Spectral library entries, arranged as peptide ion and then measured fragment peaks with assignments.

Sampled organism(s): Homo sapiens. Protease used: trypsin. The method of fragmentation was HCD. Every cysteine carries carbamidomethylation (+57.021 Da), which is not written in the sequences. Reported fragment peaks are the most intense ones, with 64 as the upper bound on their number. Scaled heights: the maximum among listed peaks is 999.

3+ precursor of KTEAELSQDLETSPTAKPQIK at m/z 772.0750
<p m="101.072" h="202"/> (immonium Q), <p m="102.055" h="100"/> (immonium E), <p m="110.072" h="91"/>, <p m="129.102" h="668"/> (y1-H2O), <p m="130.087" h="155"/> (y1-NH3), <p m="136.076" h="178"/>, <p m="147.113" h="294"/> (y1), <p m="171.077" h="85"/>,
<p m="171.114" h="72"/> (internal-PT-CO), <p m="175.119" h="380"/>, <p m="185.130" h="82"/>, <p m="199.109" h="79"/> (internal-PT), <p m="200.104" h="87"/>, <p m="200.140" h="110"/> (internal-AK), <p m="201.088" h="76"/> (internal-EA), <p m="201.123" h="145"/> (internal-LS),
<p m="210.027" h="73"/>, <p m="213.088" h="85"/>, <p m="214.120" h="91"/>, <p m="215.140" h="88"/> (internal-EL-CO), <p m="216.098" h="108"/> (internal-SQ), <p m="226.119" h="213"/> (internal-PQ), <p m="243.136" h="91"/> (internal-EL), <p m="244.093" h="106"/> (internal-QD),
<p m="260.197" h="125"/> (y2), <p m="278.115" h="94"/>, <p m="314.100" h="92"/>, <p m="331.124" h="160"/> (internal-SQD), <p m="335.147" h="106"/>, <p m="339.205" h="163"/> (internal-PQI), <p m="398.240" h="197"/> (internal-PTAK), <p m="441.774" h="246"/> (y8++),
<p m="444.209" h="119"/> (internal-LSQD), <p m="485.309" h="999"/> (y4), <p m="494.262" h="125"/>, <p m="559.273" h="178"/> (b5), <p m="613.404" h="135"/> (y5), <p m="654.356" h="78"/> (b6-H2O), <p m="672.355" h="302"/> (b6), <p m="684.446" h="150"/> (y6),
<p m="733.385" h="83"/>, <p m="736.436" h="126"/>, <p m="737.422" h="100"/>, <p m="738.889" h="81"/>, <p m="739.390" h="99"/>, <p m="741.378" h="106"/> (b7-H2O), <p m="759.388" h="161"/> (b7), <p m="761.914" h="106"/>,
<p m="785.493" h="153"/> (y7), <p m="801.403" h="107"/>, <p m="882.541" h="757"/> (y8), <p m="887.443" h="98"/> (b8), <p m="969.579" h="236"/> (y9), <p m="985.465" h="78"/>, <p m="1002.475" h="636"/> (b9), <p m="1004.498" h="93"/>,
<p m="1044.515" h="95"/>, <p m="1070.621" h="225"/> (y10), <p m="1095.543" h="89"/>, <p m="1097.533" h="120"/>, <p m="1115.562" h="148"/> (b10), <p m="1199.661" h="116"/> (y11), <p m="1244.608" h="73"/> (b11), <p m="1245.621" h="94"/> (b11 isotope)
Probability correct: 99%